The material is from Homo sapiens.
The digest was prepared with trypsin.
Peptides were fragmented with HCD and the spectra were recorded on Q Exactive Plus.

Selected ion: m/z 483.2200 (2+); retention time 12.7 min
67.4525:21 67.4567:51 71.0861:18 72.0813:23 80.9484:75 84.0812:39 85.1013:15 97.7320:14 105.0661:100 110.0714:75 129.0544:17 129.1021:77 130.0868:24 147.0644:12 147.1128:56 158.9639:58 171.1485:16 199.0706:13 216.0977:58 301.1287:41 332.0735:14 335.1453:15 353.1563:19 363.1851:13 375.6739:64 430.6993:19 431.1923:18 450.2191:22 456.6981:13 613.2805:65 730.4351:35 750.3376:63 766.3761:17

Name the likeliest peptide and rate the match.
#1 SQHYSSEK - 0.99

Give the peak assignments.
84.0812 immonium K-NH3
110.0714 immonium H
129.1021 y1-H2O
130.0868 y1-NH3
147.1128 y1
199.0706 b2-NH3
216.0977 b2
301.1287 HY internal
335.1453 b3-H2O
353.1563 b3
363.1851 y3
375.6739 y6^2+
430.6993 y7-H2O^2+
431.1923 y7-NH3^2+
450.2191 y4
613.2805 y5
750.3376 y6

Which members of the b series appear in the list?
b2 and b3.

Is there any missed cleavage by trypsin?
None present.

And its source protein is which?
Monocarboxylate transporter 1 (SLC16A1, P53985), residues 290 to 297.